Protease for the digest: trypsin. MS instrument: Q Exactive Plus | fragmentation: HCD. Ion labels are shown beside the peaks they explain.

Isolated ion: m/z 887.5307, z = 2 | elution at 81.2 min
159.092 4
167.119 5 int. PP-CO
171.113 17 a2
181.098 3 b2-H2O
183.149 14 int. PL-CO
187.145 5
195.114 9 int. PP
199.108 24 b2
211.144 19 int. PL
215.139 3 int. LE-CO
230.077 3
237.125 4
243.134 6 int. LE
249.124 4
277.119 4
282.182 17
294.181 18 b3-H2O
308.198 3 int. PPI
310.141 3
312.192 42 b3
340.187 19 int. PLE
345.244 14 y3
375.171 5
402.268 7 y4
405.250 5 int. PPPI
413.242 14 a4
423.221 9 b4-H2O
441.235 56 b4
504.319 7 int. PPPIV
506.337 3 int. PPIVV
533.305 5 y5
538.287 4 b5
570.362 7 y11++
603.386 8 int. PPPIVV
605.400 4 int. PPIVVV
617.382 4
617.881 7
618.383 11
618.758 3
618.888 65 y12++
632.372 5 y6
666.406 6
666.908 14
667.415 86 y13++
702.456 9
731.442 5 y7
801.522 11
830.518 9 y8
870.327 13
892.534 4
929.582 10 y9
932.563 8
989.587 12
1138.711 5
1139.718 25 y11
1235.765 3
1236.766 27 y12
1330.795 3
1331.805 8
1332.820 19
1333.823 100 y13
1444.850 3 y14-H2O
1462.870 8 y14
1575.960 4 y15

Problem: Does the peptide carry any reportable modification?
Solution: Yep: a SILAC label on K17.

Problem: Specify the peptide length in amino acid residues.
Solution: Length: 17 residues.

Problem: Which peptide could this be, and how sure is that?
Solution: TPLEPPPIVVVVMGPPK[+4.0251] (high)

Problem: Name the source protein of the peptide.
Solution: Ribosome biogenesis protein BMS1 homolog (BMS1, Q14692), residues 76 to 92.

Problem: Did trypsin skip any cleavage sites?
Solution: No.

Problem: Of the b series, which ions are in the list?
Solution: b2, b3, b4 and b5.

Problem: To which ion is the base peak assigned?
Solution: m/z 1333.823 corresponds to y13, i.e. the last 13 residues (PPPIVVVVMGPPK), charge 1+.